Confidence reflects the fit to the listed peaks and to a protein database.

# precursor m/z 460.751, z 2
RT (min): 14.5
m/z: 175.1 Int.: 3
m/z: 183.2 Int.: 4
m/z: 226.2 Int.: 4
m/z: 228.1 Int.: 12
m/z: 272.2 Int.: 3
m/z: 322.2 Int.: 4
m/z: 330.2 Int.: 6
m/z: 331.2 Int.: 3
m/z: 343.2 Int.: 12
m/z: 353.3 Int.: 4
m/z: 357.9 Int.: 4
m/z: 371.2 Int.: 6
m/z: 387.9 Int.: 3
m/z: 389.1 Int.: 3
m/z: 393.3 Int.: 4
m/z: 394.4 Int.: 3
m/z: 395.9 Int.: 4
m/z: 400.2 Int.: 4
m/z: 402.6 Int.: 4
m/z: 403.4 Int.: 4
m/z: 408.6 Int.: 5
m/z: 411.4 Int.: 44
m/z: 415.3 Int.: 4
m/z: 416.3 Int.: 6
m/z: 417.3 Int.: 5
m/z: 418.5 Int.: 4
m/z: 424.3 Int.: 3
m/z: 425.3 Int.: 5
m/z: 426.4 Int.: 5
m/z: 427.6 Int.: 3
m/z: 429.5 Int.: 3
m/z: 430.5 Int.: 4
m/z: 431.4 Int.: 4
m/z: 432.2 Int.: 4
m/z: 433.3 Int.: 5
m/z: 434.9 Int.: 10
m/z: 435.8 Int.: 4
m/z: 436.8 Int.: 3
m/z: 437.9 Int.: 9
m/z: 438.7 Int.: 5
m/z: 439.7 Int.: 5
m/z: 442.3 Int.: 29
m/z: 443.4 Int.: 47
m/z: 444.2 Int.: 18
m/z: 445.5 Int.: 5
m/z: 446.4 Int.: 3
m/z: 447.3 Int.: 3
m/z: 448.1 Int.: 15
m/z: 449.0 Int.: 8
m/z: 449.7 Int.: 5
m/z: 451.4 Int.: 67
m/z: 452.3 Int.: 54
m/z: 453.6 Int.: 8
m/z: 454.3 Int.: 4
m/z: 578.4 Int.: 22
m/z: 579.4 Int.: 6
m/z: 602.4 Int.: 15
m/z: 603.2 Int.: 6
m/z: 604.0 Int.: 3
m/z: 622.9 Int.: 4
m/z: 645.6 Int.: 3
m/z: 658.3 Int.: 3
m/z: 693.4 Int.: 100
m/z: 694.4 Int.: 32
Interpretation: VKDGQAFR (prob. 99%)
Modified residues: none
Chemical formula: C40H65N13O12
Calculated mass: 919.4876 Da
Share of listed intensity explained: 45%
Bonds covered: 7 of 7
Observed mass: 919.487 Da
Order taken from the database: none
Fragment ions: 175.1 y1; 228.1 b2; 322.2 y2; 343.2 b3; 393.3 y3; 400.2 b4; 411.4 y7++; 451.4 precursor-H2O++; 578.4 y5; 579.4 y5 isotope; 693.4 y6; 694.4 y6 isotope

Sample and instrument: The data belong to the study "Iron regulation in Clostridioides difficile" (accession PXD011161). The origin of the sample is Clostridioides difficile 050-P50-2011. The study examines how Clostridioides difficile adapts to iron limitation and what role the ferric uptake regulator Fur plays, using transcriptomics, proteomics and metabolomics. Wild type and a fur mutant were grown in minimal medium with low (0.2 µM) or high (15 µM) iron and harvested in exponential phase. Sample details: material: cells (cytoplasmic proteome); genotype: wild type; treatment: low iron; dose: 0.2 µM iron; time: exponential growth phase; medium: Clostridium difficile minimal medium (CDMM). The protein sample was treated with trypsin for digestion. Acquisition: CID on LTQ Orbitrap Elite. Fragment m/z values are accurate only to about 0.5.